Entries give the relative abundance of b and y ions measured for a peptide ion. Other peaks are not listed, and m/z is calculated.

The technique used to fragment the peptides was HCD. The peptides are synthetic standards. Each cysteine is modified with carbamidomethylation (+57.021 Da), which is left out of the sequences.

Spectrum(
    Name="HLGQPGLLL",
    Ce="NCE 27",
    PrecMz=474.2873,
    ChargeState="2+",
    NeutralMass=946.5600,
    peaks=[(132.1019, 16.0, "y1"), (245.1860, 28.0, "y2"), (251.1503, 4.0, "b2"), (295.6559, 24.0, "b6++"), (352.1979, 4.0, "b7++"), (436.2303, 17.0, "b4"), (512.3442, 4.0, "y5"), (590.3045, 43.0, "b6"), (703.3886, 100.0, "b7"), (816.4727, 22.0, "b8")]
)

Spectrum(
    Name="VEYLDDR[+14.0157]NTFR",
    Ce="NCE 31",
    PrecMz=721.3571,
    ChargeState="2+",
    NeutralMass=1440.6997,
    peaks=[(175.1190, 27.0, "y1"), (229.1183, 28.0, "b2"), (322.1874, 4.0, "y2"), (354.2010, 83.0, "y5++"), (392.1816, 18.0, "b3"), (411.7145, 100.0, "y6++"), (423.2350, 3.0, "y3"), (469.2279, 6.0, "y7++"), (505.2657, 1.0, "b4"), (525.7700, 2.0, "y8++"), (537.2780, 10.0, "y4"), (607.3016, 64.0, "y9++"), (620.2926, 2.0, "b5"), (671.8229, 6.0, "y10++"), (707.3947, 5.0, "y5"), (735.3196, 2.0, "b6"), (937.4486, 2.0, "y7"), (1019.4792, 10.0, "b8"), (1120.5270, 4.0, "b9"), (1267.5953, 15.0, "b10")]
)

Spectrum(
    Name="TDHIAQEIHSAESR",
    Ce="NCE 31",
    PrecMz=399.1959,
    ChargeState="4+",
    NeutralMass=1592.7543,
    peaks=[(175.1190, 9.0, "y1"), (262.1510, 46.0, "y2"), (343.6645, 49.0, "y6++"), (354.1408, 39.0, "b3"), (391.1936, 17.0, "y3"), (400.2065, 10.0, "y7++"), (459.9005, 5.0, "y12+++"), (462.2307, 24.0, "y4"), (464.7278, 7.0, "y8++"), (467.2249, 13.0, "b4"), (498.2428, 6.0, "y13+++"), (528.7571, 4.0, "y9++"), (538.2620, 12.0, "b5"), (549.2627, 100.0, "y5"), (564.2756, 14.0, "y10++"), (620.8177, 5.0, "y11++"), (666.3206, 4.0, "b6"), (686.3217, 44.0, "y6"), (795.3632, 2.0, "b7"), (799.4057, 10.0, "y7"), (928.4483, 6.0, "y8"), (1056.5068, 1.0, "y9")]
)

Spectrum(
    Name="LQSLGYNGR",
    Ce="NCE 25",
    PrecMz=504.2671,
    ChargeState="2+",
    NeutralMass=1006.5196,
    peaks=[(232.1404, 1.0, "y2"), (242.1499, 43.0, "b2"), (329.1819, 10.0, "b3"), (346.1833, 3.0, "y3"), (447.7250, 5.0, "y8++"), (509.2467, 5.0, "y4"), (566.2681, 28.0, "y5"), (679.3522, 14.0, "y6"), (766.3842, 100.0, "y7"), (894.4428, 2.0, "y8")]
)

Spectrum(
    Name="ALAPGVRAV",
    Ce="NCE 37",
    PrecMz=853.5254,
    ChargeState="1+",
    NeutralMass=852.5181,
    peaks=[(185.1284, 100.0, "b2"), (189.1234, 15.4, "y2"), (256.1656, 36.5, "b3"), (345.2245, 25.0, "y3"), (410.2398, 53.9, "b5"), (444.2929, 9.6, "y4"), (509.3082, 19.2, "b6"), (598.3671, 86.5, "y6"), (665.4093, 75.0, "b7"), (669.4042, 13.5, "y7"), (736.4464, 13.5, "b8")]
)

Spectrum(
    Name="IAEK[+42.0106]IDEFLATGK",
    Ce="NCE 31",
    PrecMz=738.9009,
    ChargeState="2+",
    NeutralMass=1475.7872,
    peaks=[(147.1128, 6.0, "y1"), (185.1284, 37.0, "b2"), (204.1343, 20.0, "y2"), (305.1819, 36.0, "y3"), (314.1711, 9.0, "b3"), (376.2191, 37.0, "y4"), (484.2766, 30.0, "b4"), (489.3031, 18.0, "y5"), (582.3190, 12.0, "y10++"), (597.3607, 4.0, "b5"), (636.3715, 18.0, "y6"), (646.8403, 4.0, "y11++"), (682.3588, 2.0, "y12++"), (765.4141, 21.0, "y7"), (841.4302, 2.0, "b7"), (880.4411, 100.0, "y8"), (988.4986, 6.0, "b8"), (993.5251, 87.0, "y9"), (1163.6306, 33.0, "y10"), (1292.6732, 23.0, "y11"), (1363.7103, 14.0, "y12")]
)